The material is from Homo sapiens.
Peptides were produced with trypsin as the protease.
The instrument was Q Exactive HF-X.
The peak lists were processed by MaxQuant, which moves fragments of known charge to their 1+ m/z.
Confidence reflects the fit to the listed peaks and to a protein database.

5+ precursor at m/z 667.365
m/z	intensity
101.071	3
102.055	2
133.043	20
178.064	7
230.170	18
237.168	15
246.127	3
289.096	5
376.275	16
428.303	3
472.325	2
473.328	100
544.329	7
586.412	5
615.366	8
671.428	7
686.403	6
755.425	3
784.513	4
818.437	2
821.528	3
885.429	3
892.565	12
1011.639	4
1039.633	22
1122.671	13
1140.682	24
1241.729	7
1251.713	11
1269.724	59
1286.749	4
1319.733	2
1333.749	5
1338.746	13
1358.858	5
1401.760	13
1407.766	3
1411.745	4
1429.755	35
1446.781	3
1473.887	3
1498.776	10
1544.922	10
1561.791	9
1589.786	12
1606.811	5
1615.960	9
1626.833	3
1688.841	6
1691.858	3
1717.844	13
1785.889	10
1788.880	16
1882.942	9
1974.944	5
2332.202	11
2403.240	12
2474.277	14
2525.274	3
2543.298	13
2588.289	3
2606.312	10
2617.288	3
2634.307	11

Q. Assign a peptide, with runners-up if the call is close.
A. (tmt)-YK(tmt)AAFTEC(cam)C(cam)QAADK(tmt)AAC(cam)LLPK(tmt)
ID confidence: almost certain, 99%
Could also be: none found

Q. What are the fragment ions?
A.
y2	473.33
b7	1269.72
b8	1429.76
b6	1140.68
b5	1039.63
Imm-C(cam)	133.04
tag ion	230.17
y1	376.28
b11	1788.88
y2 2+	237.17
b16	2474.28
a8	1401.76
b6-H2O	1122.67
b10	1717.84
b4	892.57
b15	2403.24
b9	1589.79
b17	2634.31
b7-H2O	1251.71
b14	2332.20
y10	1544.92
a17	2606.31
a9	1561.79
y11	1615.96
internal-AADK(tmt)	615.37
a7	1241.73
internal-ADK(tmt)	544.33
y3	586.41
internal-C(cam)Q	289.10
b13	1974.94
y8	1358.86
b8-H2O	1411.75
a5	1011.64
b3	821.53
y9	1473.89
b17-NH3	2617.29
Imm-Q	101.07
Imm-E	102.06